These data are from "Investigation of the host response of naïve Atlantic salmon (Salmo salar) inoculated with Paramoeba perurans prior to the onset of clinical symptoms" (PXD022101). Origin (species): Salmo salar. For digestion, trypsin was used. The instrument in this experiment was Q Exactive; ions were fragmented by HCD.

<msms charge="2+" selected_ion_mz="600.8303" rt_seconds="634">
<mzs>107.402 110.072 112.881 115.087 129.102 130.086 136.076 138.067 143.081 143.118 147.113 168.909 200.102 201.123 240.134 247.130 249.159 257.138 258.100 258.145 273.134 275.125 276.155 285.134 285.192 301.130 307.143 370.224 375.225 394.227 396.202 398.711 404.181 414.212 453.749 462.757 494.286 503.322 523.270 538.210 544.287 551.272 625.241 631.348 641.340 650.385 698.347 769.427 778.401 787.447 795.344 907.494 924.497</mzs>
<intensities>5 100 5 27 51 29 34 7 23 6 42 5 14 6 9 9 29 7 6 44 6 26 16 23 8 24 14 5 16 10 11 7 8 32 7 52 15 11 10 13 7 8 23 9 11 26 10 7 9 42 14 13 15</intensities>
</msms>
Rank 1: IYHHFKVEK
P(correct): 0.99
Calculated mass: 1199.6451 Da | Precursor error: +0.8 ppm | Bonds covered: 8 of 8 | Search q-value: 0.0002 | Organism: Salmo salar | Precursor neutral mass: 1199.646 Da | Order taken from the database: none
Peak assignments: 110.072 is Imm-H | 129.102 is y1-18 | 130.086 is y1-17 | 136.076 is Imm-Y | 147.113 is y1 | 247.130 is int HH-28 | 249.159 is a2 | 257.138 is int HF-28 | 258.145 is y2-18 | 273.134 is int YH-28 | 275.125 is int HH | 276.155 is y2 | 285.134 is int HF | 301.130 is int YH | 375.225 is y3 | 394.227 is y6^2 | 396.202 is b3-18 | 414.212 is b3 | 453.749 is y7-18^2 | 462.757 is y7^2 | 503.322 is y4 | 544.287 is y8^2 | 551.272 is b4 | 650.385 is y5 | 698.347 is b5 | 769.427 is y6-18 | 787.447 is y6 | 907.494 is b7-18 | 924.497 is y7